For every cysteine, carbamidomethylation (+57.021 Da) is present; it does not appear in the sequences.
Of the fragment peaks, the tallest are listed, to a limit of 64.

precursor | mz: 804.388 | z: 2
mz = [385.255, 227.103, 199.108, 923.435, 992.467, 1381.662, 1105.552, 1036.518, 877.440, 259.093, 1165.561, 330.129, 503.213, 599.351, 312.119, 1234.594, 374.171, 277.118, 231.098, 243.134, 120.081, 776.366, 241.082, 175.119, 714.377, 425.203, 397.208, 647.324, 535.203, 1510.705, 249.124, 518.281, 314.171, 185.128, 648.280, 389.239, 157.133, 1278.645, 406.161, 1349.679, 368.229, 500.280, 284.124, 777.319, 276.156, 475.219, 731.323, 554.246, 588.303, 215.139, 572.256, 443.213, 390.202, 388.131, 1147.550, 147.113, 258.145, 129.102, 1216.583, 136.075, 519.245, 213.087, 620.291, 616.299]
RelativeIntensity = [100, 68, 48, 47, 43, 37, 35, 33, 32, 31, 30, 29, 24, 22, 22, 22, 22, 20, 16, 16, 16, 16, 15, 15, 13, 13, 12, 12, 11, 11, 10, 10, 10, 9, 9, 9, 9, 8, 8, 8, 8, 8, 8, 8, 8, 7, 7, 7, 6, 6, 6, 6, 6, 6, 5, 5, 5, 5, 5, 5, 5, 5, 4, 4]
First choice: EEALEIFEEEIEK (prob. 99%)
PTMs: none; Calculated mass: 1606.7614 Da; Cleavages seen: 11 of 12; Stretches of unproven order: none
Identified fragments: y7 (923.44), y8 (1036.52), b2 (259.09), y9 (1165.56), b3 (330.13), b3-H2O (312.12), a2 (231.10), immonium F (120.08), y6 (776.37), b2-H2O (241.08), b4-H2O (425.20), y5 (647.32), int FEEE (535.20), y4 (518.28), int EAL (314.17), y3 (389.24), y10 (1278.65), int FEE (406.16), y11 (1349.68), y2 (276.16), b5-H2O (554.25), b5 (572.26), b4 (443.21), int EIF (390.20), int EEE (388.13), y9-H2O (1147.55), y1 (147.11), y2-H2O (258.15), y1-H2O (129.10), int EIFE (519.25)

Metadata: enzyme=trypsin. Recorded with HCD fragmentation (instrument: Orbitrap Exploris 480).